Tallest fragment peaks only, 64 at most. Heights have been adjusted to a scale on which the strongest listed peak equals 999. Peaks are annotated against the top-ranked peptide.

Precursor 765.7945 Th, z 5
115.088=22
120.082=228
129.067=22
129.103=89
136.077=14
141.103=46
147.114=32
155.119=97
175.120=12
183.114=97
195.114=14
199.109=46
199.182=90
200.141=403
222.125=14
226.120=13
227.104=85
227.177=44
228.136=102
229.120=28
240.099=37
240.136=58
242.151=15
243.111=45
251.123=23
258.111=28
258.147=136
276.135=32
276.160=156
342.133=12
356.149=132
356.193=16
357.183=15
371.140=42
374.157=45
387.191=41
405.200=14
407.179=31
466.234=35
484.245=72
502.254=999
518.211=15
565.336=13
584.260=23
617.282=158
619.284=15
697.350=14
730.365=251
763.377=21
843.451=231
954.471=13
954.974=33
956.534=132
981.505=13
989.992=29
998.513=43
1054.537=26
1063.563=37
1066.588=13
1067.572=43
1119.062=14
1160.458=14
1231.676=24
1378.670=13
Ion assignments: 147.114 y(1), 276.160 y(2), 405.200 y(3), 502.254 y(4), 617.282 y(5), 730.365 y(6), 843.451 y(7), 956.534 y(8), 228.136 b(2), 954.471 b(17)++, 989.992 b(18)++, 129.103 y(1)-H2O, 258.147 y(2)-H2O, 387.191 y(3)-H2O, 484.245 y(4)-H2O, 1066.588 y(9)-H2O, 200.141 a(2), 199.109 int. PE-CO, 199.182 int. IL-CO, 227.104 int. PE, 227.177 int. IL, 229.120 int. VE, 240.099 int. QE-H2O, 242.151 int. QI, 243.111 int. GGQ, 258.111 int. QE, 276.135 int. FQ, 342.133 int. DPE, 356.149 int. PEE, 356.193 int. IGGQ, 407.179 int. QMF, 120.082 imm F, 136.077 imm Y
ID: NIGGQIQEKVRYMSSTDAKVEQMFQILLDPEEK
Confidence: strong, 90%
Formula: C166H270N44O55S2
Monoisotopic mass: 3823.9125 Da
Precursor mass error: +6.2 ppm
From protein: Protein unc-45 homolog A (UNC45A, Q9H3U1)
Observed mass: 3823.936 Da
Residues the ladder does not order: N1-I2, G3-D17, K19-Q25

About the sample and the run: The sample was obtained from Homo sapiens. Peptides were generated by digestion with trypsin. Fragmentation type: HCD.